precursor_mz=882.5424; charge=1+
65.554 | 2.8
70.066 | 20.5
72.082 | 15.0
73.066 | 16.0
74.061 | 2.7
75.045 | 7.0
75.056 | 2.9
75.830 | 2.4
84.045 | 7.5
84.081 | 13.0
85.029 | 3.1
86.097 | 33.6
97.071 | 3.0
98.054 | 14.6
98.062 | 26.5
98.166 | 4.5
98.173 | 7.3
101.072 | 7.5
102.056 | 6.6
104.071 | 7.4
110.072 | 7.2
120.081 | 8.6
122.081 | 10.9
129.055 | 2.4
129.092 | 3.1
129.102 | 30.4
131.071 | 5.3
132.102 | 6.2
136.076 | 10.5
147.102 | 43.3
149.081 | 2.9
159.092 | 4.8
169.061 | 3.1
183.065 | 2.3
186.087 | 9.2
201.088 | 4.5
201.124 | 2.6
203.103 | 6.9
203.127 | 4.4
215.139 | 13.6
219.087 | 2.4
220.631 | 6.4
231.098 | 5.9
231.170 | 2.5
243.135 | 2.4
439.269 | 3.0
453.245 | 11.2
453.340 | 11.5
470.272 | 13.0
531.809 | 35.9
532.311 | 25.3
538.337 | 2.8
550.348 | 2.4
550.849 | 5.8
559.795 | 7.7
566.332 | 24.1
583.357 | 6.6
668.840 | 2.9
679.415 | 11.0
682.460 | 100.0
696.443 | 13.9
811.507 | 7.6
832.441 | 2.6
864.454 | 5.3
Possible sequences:
- AEIRIIPA [98%]
Modifications: none | Molecular formula: C40H71N11O11 | Calculated mass: 881.5335 Da | Mass error: +1.9 ppm | Protein: Delta(24)-sterol reductase (DHCR24, Q15392) | Location: 227-234 | Taxon: Homo sapiens | Residues the ladder does not order: I3-R4, P7-A8
Annotation: 682.460 (y6), 86.097 (immonium L/I), 566.332 (b5-NH3), 70.066 (immonium P), 696.443 (b6), 470.272 (b4), 453.245 (b4-NH3), 679.415 (b6-NH3), 811.507 (y7), 84.045 (immonium E-H2O), 102.056 (immonium E), 583.357 (b5), 201.088 (b2)

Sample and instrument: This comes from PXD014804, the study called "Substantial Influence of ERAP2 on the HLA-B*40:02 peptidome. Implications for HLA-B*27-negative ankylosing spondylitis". Sample from Homo sapiens. The samples were not digested with a protease. Measured on Q Exactive (HCD).